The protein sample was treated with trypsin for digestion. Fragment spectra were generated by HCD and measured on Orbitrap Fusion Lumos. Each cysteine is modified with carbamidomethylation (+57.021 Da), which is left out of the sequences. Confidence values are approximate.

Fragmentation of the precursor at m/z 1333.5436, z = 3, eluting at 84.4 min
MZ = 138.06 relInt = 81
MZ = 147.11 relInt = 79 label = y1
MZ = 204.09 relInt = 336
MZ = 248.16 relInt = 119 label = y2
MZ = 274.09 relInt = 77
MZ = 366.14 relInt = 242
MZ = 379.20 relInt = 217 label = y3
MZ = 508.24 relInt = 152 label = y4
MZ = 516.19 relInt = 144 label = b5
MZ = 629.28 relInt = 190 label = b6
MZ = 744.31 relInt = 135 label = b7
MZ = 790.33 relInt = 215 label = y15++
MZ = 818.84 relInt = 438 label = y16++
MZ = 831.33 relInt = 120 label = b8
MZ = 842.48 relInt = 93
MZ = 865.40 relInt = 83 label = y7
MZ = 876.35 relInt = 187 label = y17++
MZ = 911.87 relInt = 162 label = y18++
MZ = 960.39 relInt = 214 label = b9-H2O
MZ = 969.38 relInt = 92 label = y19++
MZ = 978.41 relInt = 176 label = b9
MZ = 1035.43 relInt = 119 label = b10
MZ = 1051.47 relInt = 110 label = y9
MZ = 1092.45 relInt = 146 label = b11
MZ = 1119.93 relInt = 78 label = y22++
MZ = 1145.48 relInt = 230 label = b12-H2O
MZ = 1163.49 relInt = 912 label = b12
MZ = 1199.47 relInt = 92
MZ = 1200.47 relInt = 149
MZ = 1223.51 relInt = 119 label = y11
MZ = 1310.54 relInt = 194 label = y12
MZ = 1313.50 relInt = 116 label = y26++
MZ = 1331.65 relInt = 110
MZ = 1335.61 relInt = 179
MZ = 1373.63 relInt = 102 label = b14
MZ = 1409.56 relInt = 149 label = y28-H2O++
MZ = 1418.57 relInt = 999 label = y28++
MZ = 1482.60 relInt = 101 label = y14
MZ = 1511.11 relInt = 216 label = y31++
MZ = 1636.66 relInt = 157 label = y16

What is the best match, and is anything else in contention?
DAEEALDSFGGAPLDNSADDADADGPGDSGDGEDELEMTK
Conf.: 99%

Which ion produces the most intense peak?
The peak at m/z 1418.57 comes from y28++, that is, the last 28 residues (PLDNSADDADADGPGDSGDGEDELEMTK), charge 2+.

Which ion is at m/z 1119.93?
Ion y22++ is the peak at m/z 1119.93: the last 22 residues (DDADADGPGDSGDGEDELEMTK), charge 2+.